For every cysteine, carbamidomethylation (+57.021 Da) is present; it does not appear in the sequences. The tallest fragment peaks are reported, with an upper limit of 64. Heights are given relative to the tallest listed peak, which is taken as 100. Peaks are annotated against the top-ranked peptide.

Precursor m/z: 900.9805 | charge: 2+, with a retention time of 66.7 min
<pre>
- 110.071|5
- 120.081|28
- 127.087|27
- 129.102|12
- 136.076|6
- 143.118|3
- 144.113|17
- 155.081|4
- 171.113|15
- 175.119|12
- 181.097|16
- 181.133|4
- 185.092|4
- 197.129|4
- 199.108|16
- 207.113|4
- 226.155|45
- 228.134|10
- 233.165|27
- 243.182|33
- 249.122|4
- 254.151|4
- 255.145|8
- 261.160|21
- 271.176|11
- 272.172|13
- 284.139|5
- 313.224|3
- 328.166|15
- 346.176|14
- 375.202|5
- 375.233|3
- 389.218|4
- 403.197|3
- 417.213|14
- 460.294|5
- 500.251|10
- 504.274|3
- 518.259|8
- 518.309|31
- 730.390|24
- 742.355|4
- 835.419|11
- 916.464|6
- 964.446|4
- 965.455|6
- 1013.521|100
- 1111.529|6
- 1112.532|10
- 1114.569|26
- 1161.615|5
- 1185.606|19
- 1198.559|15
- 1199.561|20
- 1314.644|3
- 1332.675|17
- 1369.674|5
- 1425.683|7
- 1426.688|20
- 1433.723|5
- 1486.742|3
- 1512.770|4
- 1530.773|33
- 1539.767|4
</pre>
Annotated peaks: y8 at 1013.52 | y13 at 1530.77 | a2 at 243.18 | y4 at 518.31 | Imm-F at 120.08 | y9 at 1114.57 | y6 at 730.39 | y10 at 1185.61 | y11 at 1332.68 | a1 at 144.11 | int. PT at 199.11 | int. PT-H2O at 181.10 | int. PTF-H2O at 328.17 | int. PT-CO at 171.11 | int. PTFA at 417.21 | int. PTF at 346.18 | y2 at 272.17 | y1 at 175.12 | b2 at 271.18 | y2-NH3 at 255.15 | int. PTFAT at 518.26 | y7 at 916.46 | int. PW at 284.14 | y12 at 1433.72 | b2-NH3 at 254.15 | int. PWPDFV at 742.36 | int. TF at 249.12 | int. VP at 197.13
Matches: {"[+43.0058]-KVPTFATPWPDFVPR": 0.98}
PTMs: carbamylation on the N-terminus
Calculated monoisotopic mass: 1799.9359 Da
Precursor mass error: +5.9 ppm
Matched intensity: 60%
Protein match: Thyroglobulin (TG, P01266)
Species: Homo sapiens
Stretches of unproven order: K1-V2, P10-D11, F12-V13

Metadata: The sample was obtained from Homo sapiens. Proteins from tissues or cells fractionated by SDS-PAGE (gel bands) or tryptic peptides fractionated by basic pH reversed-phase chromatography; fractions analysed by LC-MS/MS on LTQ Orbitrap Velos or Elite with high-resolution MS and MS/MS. The protease here was trypsin. Fragmentation: HCD.